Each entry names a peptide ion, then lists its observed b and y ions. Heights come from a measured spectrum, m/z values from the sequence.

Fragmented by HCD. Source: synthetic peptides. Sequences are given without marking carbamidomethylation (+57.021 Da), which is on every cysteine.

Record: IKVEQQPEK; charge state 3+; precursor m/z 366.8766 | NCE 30
147.113, 400 y1+; 187.108, 180 y3++; 242.186, 160 b2+
276.155, 260 y2+; 299.682, 110 b5++; 341.255, 90 b3+
373.208, 1000 y3+; 470.297, 50 b4+; 493.269, 170 y8++
501.267, 20 y4+; 598.356, 70 b5+; 629.325, 50 y5+
758.368, 140 y6+; 857.436, 110 y7+

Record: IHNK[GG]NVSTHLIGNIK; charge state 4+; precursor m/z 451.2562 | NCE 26
147.113, 80 y1+; 251.150, 180 b2+; 260.197, 20 y2+
304.169, 110 b4++; 329.218, 20 y6++; 361.191, 60 b5++
365.193, 50 b3+; 382.532, 10 b9+++; 397.748, 190 y7++
410.725, 70 b6++; 431.261, 160 y4+; 448.272, 110 y8++
479.944, 30 y12+++; 491.788, 1000 y9++; 517.958, 70 y13+++
541.322, 360 y10++; 544.345, 250 y5+; 563.645, 420 y14+++
573.294, 70 b9++; 598.343, 220 y11++; 607.331, 50 b4+
629.836, 20 b10++; 657.429, 150 y6+; 714.889, 20 b12++
719.412, 20 y12++; 721.374, 40 b5+; 771.910, 30 b13++
794.488, 40 y7+; 895.536, 10 y8+; 982.568, 30 y9+
1008.522, 10 b8+

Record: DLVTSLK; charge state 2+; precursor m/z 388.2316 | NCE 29
147.113, 180 y1+; 229.118, 530 b2+; 260.197, 10 y2+
347.229, 350 y3+; 429.234, 60 b4+; 516.266, 50 b5+
547.345, 1000 y5+

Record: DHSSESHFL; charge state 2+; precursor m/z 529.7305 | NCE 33
132.102, 50 y1+; 253.093, 1000 b2+; 279.170, 260 y2+
322.120, 90 b6++; 340.125, 120 b3+; 390.649, 490 b7++
416.229, 110 y3+; 427.157, 30 b4+; 464.183, 180 b8++
472.217, 100 y8++; 503.261, 80 y4+; 556.200, 110 b5+
632.304, 20 y5+; 643.232, 300 b6+; 719.336, 100 y6+
780.291, 140 b7+; 806.368, 320 y7+

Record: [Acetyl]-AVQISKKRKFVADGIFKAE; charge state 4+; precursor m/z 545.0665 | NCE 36
148.060, 250 y1+; 213.123, 330 b2+; 219.098, 250 y2+
247.634, 80 y4++; 304.176, 50 y5++; 341.182, 170 b3+
347.193, 560 y3+; 454.266, 50 b4+; 494.261, 1000 y4+
575.333, 50 y15+++; 607.345, 120 y5+; 613.028, 90 y16+++
614.880, 20 b10++; 655.714, 70 y17+++; 664.366, 190 y6+
677.402, 30 b18+++; 688.737, 50 y18+++; 699.933, 150 b12++
757.446, 80 b13++; 779.393, 100 y7+; 785.957, 500 b14++
818.980, 30 y14++; 842.499, 90 b15++; 850.430, 50 y8+
862.496, 80 y15++; 919.038, 30 y16++

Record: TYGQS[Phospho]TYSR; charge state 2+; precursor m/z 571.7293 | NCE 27
175.119, 70 y1+; 262.151, 70 y2+; 265.118, 370 b2+
322.140, 70 b3+; 411.163, 30 y6++; 425.214, 70 y3+
439.674, 100 y7++; 450.198, 40 b4+; 521.206, 250 y8++
526.262, 130 y4+; 693.260, 150 y5+; 821.319, 30 y6+
878.340, 1000 y7+; 1041.404, 40 y8+

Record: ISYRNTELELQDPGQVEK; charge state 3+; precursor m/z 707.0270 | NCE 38
147.113, 100 y1+; 201.123, 60 b2+; 276.155, 70 y2+
329.182, 80 y6++; 375.224, 110 y3+; 432.714, 40 b7++
503.282, 40 y4+; 520.288, 30 b4+; 560.304, 100 y5+
634.331, 30 b5+; 657.357, 1000 y6+; 735.378, 50 b6+
772.384, 110 y7+; 864.421, 610 b7+; 900.442, 40 y8+
977.505, 170 b8+; 1013.526, 50 y9+; 1106.548, 430 b9+
1142.569, 10 y10+; 1219.632, 40 b10+; 1462.717, 30 b12+

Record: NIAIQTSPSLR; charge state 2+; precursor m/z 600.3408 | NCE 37
175.119, 180 y1+; 228.134, 1000 b2+; 280.164, 30 y5++
288.203, 30 y2+; 299.171, 690 b3+; 375.235, 20 y3+
412.255, 50 b4+; 472.288, 260 y4+; 559.320, 260 y5+
660.367, 490 y6+; 788.426, 730 y7+; 901.510, 520 y8+
972.547, 840 y9+

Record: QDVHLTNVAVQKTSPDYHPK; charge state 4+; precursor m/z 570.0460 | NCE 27
147.113, 43 y1+; 244.093, 21 b2+; 244.166, 192 y2+
272.648, 43 y4++; 330.161, 43 y5++; 347.680, 43 b6++
378.687, 170 y6++; 381.224, 21 y3+; 404.701, 170 b7++
433.895, 43 y11+++; 454.235, 170 b8++; 457.574, 64 y12+++
472.727, 21 y8++; 480.220, 64 b4+; 489.754, 85 b9++
536.775, 85 y9++; 544.288, 149 y4+; 562.293, 43 y15+++
593.304, 64 b5+; 600.804, 234 y10++; 645.674, 21 y17+++
650.338, 787 y11++; 659.315, 64 y5+; 678.673, 21 b18+++
685.857, 1000 y12++; 694.352, 43 b6+; 717.039, 85 y19+++
735.391, 170 y13++; 756.367, 213 y6+; 761.405, 21 b14++
792.412, 213 y14++; 808.395, 170 b7+; 842.936, 85 y15++
843.400, 149 y7+; 899.478, 21 y16++; 907.463, 64 b8+
944.447, 192 y8+; 978.500, 43 b9+; 1072.542, 64 y9+

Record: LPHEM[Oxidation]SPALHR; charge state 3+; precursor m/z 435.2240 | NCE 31
156.593, 70 y2++; 175.119, 590 y1+; 211.144, 120 b2+
213.135, 120 y3++; 297.180, 540 y5++; 312.178, 650 y2+
312.644, 20 b5++; 340.696, 50 y6++; 348.203, 50 b3+
414.213, 50 y7++; 425.262, 1000 y3+; 477.246, 80 b4+
478.735, 60 y8++; 496.299, 850 y4+; 547.264, 550 y9++
593.352, 780 y5+; 595.790, 430 y10++; 624.281, 70 b5+
680.384, 220 y6+; 711.313, 260 b6+; 827.419, 90 y7+
879.403, 90 b8+; 956.462, 140 y8+

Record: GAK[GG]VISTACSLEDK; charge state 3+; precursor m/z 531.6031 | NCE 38
129.066, 190 b2+; 147.113, 480 y1+; 186.106, 20 b3++
262.140, 820 y2+; 371.204, 820 b3+; 376.168, 100 y6++
391.182, 530 y3+; 462.211, 20 y8++; 470.272, 750 b4+
504.266, 510 y4+; 583.356, 310 b5+; 591.298, 940 y5+
670.388, 70 b6+; 751.329, 1000 y6+; 771.436, 70 b7+
822.366, 510 y7+; 842.473, 30 b8+; 923.414, 180 y8+
1010.446, 210 y9+; 1123.530, 60 y10+

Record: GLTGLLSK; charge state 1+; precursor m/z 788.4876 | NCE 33
147.113, 160 y1+; 171.113, 90 b2+; 234.145, 530 y2+
272.160, 380 b3+; 329.182, 460 b4+; 347.229, 860 y3+
442.266, 1000 b5+; 460.313, 150 y4+; 517.334, 360 y5+
555.350, 270 b6+; 618.382, 430 y6+; 642.382, 100 b7+
731.466, 30 y7+

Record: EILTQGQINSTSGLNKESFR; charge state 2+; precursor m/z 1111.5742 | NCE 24
409.219, 333 y3+; 933.969, 1000 y17++; 990.511, 667 y18++
1037.537, 333 y9+; 1339.660, 667 y12+; 1452.744, 333 y13+

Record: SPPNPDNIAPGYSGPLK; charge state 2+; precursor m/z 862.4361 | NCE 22
185.092, 333 b2+; 396.188, 500 b4+; 770.394, 1000 y15++
818.441, 667 y8+; 818.920, 667 y16++; 835.394, 167 b8+
889.478, 333 y9+; 906.432, 333 b9+; 1328.684, 500 y13+
1539.780, 333 y15+